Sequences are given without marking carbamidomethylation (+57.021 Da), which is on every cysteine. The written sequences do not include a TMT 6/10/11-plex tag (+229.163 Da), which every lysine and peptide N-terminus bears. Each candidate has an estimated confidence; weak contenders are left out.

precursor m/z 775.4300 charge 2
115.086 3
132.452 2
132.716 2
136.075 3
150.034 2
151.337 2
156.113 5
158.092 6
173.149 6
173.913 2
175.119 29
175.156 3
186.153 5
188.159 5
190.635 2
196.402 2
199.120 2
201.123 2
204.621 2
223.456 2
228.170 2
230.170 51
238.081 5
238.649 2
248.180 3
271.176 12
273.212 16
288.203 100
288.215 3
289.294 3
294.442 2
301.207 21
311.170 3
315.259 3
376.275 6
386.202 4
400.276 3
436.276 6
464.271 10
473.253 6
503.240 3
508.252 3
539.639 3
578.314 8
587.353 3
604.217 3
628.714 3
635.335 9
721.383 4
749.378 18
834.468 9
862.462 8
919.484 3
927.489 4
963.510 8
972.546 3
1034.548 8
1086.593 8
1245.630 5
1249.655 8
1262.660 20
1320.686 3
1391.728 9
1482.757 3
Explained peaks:
Y immonium: 136.075
y1-NH3: 158.092
y1: 175.119
tag ion: 230.170
y2-NH3: 271.176
a1: 273.212
y2: 288.203
b1: 301.207
y3-NH3: 386.202
a2: 436.276
b2: 464.271
b3: 578.314
y5: 587.353
b4: 635.335
a5: 721.383
b5: 749.378
a6: 834.468
b6: 862.462
b7: 963.510
y9: 972.546
b8: 1034.548
y10: 1086.593
b10-NH3: 1245.630
y11: 1249.655
b10: 1262.660
Candidate: AYNGNLTALDLR - 99%
Mods: only the fixed ones
Chemical formula: C65[13C]4H113N18[15N]O21
Calculated monoisotopic mass: 1548.8463 Da
Precursor mass error: -0.5 ppm
Matched intensity: 75%
Bonds covered: 10 of 11
Observed mass: 1548.845 Da
Order not fixed by the main ion series: L9-D10

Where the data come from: The peptides come from proteins digested with trypsin. The instrument was Orbitrap Fusion Lumos.